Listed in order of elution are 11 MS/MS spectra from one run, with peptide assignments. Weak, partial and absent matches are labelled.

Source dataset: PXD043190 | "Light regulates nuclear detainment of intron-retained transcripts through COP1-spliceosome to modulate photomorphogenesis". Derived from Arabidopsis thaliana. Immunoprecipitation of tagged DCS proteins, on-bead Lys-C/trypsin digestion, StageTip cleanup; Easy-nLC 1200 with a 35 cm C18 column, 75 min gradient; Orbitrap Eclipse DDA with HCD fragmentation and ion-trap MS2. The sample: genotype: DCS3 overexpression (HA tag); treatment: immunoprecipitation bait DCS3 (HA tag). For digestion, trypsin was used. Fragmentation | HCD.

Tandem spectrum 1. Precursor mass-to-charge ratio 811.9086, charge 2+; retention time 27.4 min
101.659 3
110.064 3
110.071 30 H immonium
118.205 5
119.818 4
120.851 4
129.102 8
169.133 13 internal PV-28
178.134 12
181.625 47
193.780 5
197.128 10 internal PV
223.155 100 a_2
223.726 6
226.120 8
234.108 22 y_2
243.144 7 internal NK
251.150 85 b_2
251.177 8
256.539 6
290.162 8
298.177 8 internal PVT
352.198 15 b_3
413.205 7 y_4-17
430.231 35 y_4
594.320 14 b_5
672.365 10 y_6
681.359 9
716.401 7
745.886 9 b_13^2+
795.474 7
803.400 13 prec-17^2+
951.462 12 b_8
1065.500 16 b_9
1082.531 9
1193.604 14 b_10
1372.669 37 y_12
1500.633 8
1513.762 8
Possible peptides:
- HITLENNENKPVTN	near certain, 99%

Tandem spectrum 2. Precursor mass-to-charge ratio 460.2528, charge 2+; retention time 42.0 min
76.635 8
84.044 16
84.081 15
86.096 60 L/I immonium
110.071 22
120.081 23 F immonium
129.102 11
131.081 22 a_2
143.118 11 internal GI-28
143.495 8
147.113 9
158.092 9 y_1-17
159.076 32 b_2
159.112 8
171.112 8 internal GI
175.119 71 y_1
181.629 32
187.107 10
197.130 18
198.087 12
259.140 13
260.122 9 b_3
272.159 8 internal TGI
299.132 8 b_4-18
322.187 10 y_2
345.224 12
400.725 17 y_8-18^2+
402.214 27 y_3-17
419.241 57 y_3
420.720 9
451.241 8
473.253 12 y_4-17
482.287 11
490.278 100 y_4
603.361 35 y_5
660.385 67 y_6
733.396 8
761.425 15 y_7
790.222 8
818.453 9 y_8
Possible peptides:
- TGTGIAPFR	near certain, 99%

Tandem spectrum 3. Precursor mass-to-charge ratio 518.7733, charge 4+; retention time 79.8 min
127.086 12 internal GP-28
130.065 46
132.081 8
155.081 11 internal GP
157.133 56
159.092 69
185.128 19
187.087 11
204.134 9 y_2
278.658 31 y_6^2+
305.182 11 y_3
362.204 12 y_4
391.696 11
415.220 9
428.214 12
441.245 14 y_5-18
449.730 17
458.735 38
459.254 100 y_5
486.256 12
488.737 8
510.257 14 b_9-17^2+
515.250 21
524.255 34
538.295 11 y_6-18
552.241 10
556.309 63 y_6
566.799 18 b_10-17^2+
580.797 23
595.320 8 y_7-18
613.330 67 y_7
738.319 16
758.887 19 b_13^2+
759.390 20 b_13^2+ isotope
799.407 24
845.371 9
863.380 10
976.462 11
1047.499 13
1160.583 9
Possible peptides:
- AHQAPFRN[Deamidated]ILFYGPPGTGK	likely, 75%
- AHQ[Deamidated]APFRNILFYGPPGTGK	long shot, 10%

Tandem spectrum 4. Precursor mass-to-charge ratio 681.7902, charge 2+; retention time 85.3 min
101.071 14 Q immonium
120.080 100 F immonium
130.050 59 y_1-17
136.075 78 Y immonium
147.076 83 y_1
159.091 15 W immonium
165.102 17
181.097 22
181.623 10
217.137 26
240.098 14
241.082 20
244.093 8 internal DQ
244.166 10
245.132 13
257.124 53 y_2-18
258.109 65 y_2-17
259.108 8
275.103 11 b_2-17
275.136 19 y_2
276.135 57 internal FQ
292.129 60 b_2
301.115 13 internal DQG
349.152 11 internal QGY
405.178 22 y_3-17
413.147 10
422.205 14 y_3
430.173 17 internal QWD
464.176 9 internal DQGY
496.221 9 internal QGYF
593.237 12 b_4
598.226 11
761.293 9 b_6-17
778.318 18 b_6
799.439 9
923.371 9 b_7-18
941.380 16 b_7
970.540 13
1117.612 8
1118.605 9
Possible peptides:
- YQWDQGYFQQ	near certain, 99%

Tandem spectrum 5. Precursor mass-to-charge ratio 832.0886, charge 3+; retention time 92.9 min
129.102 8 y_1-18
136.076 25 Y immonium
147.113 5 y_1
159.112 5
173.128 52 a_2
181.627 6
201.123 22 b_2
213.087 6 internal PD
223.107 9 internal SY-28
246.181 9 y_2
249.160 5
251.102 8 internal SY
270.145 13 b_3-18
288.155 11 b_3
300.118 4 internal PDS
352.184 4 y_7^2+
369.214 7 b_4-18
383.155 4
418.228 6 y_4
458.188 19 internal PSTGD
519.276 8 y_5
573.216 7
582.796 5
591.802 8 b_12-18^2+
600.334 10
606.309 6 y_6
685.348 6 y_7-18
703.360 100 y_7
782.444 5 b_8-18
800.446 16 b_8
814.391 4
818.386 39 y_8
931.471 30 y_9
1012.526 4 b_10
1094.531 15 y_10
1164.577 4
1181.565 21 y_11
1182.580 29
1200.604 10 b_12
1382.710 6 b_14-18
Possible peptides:
- SISVGDKLPDSTLSYLDPSTGDVK	near certain, 99%

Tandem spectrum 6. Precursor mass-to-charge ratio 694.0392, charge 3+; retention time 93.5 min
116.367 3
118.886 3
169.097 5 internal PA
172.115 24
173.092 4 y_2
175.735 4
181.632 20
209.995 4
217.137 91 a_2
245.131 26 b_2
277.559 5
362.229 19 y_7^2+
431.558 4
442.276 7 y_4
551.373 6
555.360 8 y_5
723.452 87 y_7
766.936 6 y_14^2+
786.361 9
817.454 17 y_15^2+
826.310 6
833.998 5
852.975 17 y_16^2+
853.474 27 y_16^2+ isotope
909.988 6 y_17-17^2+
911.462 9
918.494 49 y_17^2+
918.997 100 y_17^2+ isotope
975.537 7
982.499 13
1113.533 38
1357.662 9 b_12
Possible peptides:
- MIMATNRPDVLDPALLRPG	very likely, 90%

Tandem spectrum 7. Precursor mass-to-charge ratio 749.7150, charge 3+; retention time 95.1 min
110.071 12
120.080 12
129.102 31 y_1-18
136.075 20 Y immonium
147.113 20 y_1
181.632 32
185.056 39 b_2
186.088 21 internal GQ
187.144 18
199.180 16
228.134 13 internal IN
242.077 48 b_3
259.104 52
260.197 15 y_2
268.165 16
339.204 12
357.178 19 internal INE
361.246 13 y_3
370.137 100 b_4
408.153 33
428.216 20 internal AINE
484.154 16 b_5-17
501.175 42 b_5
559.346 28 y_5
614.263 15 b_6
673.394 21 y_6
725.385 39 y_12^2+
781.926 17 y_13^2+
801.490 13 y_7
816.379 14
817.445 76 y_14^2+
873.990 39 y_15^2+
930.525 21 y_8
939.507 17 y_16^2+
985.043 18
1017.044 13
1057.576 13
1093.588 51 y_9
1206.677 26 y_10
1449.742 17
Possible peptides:
- SN[Ammonia-loss]GQMLAINEIYEKNPTTIK	likely, 70%

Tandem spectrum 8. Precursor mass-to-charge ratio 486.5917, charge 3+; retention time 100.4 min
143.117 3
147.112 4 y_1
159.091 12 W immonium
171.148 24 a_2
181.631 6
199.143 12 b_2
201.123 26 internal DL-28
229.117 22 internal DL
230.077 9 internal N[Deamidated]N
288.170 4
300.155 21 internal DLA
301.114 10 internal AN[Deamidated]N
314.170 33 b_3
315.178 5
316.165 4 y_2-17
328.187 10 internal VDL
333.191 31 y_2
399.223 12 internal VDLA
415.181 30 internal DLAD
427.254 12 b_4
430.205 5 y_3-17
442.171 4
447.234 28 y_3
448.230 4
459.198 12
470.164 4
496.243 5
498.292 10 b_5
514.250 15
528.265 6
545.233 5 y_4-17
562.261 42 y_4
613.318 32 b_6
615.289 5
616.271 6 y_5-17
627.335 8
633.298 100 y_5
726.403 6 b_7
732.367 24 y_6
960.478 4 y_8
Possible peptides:
- VVDLADIVAN[Deamidated]NWK	very likely, 90%
- VVDLADIVANN[Deamidated]WK	long shot, 5%

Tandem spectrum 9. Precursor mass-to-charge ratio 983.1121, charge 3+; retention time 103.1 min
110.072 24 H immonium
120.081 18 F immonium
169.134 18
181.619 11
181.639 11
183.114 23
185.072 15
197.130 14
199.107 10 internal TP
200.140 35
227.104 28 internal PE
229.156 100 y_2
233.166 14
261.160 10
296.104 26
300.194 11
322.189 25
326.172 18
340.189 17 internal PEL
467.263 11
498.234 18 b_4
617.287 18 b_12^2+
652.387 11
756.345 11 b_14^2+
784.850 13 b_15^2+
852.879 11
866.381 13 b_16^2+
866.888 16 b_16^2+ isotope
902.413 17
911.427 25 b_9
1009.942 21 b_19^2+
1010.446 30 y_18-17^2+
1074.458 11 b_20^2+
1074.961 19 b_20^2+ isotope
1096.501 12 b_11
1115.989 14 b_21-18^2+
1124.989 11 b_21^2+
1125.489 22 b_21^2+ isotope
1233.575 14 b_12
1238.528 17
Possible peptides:
- RPEDIGAGDQGHMFGYATDETPELMPL	very likely, 90%

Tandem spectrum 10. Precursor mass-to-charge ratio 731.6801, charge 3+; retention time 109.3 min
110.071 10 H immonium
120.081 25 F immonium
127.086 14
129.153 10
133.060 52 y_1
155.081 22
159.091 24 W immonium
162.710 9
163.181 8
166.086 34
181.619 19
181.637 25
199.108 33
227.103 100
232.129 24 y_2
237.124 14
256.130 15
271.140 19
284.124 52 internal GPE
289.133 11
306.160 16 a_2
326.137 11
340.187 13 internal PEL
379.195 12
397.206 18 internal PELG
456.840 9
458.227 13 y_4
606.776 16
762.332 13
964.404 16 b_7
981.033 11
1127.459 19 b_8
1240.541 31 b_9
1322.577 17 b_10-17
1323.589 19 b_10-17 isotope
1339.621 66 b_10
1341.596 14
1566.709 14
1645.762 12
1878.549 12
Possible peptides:
- WFDTNYHYIVPELGPEVN	very likely, 90%

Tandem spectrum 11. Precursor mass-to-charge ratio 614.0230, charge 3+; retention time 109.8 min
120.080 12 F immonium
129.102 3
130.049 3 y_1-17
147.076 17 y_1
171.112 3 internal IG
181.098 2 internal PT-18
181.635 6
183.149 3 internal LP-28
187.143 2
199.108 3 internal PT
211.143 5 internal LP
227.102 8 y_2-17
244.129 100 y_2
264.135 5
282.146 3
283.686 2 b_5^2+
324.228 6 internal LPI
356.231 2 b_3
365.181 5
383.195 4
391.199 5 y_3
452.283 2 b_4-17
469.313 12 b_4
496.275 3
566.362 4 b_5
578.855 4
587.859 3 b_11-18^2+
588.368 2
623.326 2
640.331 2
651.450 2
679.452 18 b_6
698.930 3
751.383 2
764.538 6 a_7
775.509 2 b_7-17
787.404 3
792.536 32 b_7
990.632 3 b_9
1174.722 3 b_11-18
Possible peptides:
- KLNLPILPTTTIGSFPQ	near certain, 99%